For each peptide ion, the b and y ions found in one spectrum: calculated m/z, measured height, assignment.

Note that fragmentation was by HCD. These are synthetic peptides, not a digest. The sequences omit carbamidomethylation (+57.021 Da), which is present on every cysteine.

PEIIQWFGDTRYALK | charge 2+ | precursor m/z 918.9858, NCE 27
[
    147.113	110 = y1
    227.103	600 = b2
    260.197	60 = y2
    340.187	920 = b3
    453.271	420 = b4
    494.297	60 = y4
    581.329	390 = b5
    692.854	60 = y11++
    749.396	190 = y12++
    751.446	610 = y6
    753.872	100 = b12++
    767.409	240 = b6
    789.391	340 = b13++
    805.938	520 = y13++
    845.933	300 = b14++
    866.473	50 = y7
    870.459	140 = y14++
    914.477	140 = b7
    923.495	610 = y8
    1070.563	800 = y9
    1086.526	270 = b9
    1256.642	1000 = y10
    1343.674	60 = b11
    1384.701	710 = y11
    1497.785	350 = y12
    1577.775	60 = b13
    1610.869	40 = y13
]

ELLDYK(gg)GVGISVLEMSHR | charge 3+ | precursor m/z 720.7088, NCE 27
[
    175.119	180 = y1
    243.134	970 = b2
    312.178	100 = y2
    356.218	150 = b3
    386.692	210 = y6++
    399.210	290 = y3
    471.245	150 = b4
    479.742	260 = y8++
    530.250	450 = y4
    536.284	90 = y9++
    545.282	40 = b9++
    564.795	250 = y10++
    614.329	50 = y11++
    634.308	160 = b5
    642.840	620 = y12++
    645.340	120 = b11++
    659.293	850 = y5
    763.909	450 = y13++
    772.377	980 = y6
    845.441	500 = y14++
    871.445	350 = y7
    876.446	120 = b6
    902.954	860 = y15++
    958.477	720 = y8
    959.496	1000 = y16++
    1032.536	90 = b8
    1071.562	120 = y9
    1089.557	80 = b9
    1128.583	300 = y10
    1227.651	60 = y11
    1284.673	170 = y12
]

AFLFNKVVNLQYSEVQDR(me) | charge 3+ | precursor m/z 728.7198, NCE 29
[
    189.135	100 = y1
    219.113	420 = b2
    304.162	60 = y2
    332.197	170 = b3
    374.185	10 = y6++
    432.220	190 = y3
    455.717	70 = y7++
    479.265	20 = b4
    517.295	60 = b9++
    519.746	20 = y8++
    531.289	260 = y4
    573.837	80 = b10++
    576.288	20 = y9++
    593.308	20 = b5
    660.331	260 = y5
    719.398	50 = b12++
    721.403	20 = b6
    747.363	780 = y6
    820.472	140 = b7
    853.447	60 = y14++
    910.427	1000 = y7
    919.540	190 = b8
    926.981	190 = y15++
    983.523	160 = y16++
    1033.583	240 = b9
    1038.485	290 = y8
    1146.667	110 = b10
    1151.569	50 = y9
    1265.612	60 = y10
    1274.726	60 = b11
    1364.680	50 = y11
    1463.749	10 = y12
]

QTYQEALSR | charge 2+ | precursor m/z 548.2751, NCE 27
[
    175.119	110 = y1
    230.114	230 = b2
    262.151	420 = y2
    352.190	80 = y6++
    375.235	370 = y3
    393.177	210 = b3
    433.722	150 = y7++
    446.272	790 = y4
    484.246	10 = y8++
    521.235	20 = b4
    575.315	1000 = y5
    703.373	540 = y6
    866.437	670 = y7
    967.484	130 = y8
]

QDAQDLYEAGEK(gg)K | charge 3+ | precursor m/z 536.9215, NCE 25
[
    147.113	40 = y1
    244.093	60 = b2
    259.650	10 = y3++
    288.161	30 = y4++
    315.130	90 = b3
    323.680	160 = y5++
    388.201	60 = y6++
    389.251	150 = y2
    443.188	30 = b4
    469.733	250 = y7++
    518.293	110 = y3
    526.275	40 = y8++
    558.215	310 = b5
    575.315	800 = y4
    583.788	100 = y9++
    646.352	1000 = y5
    647.817	50 = y10++
    671.299	620 = b6
    683.336	70 = y11++
    740.849	40 = y12++
    775.394	650 = y6
    834.363	220 = b7
    938.458	230 = y7
    963.405	120 = b8
]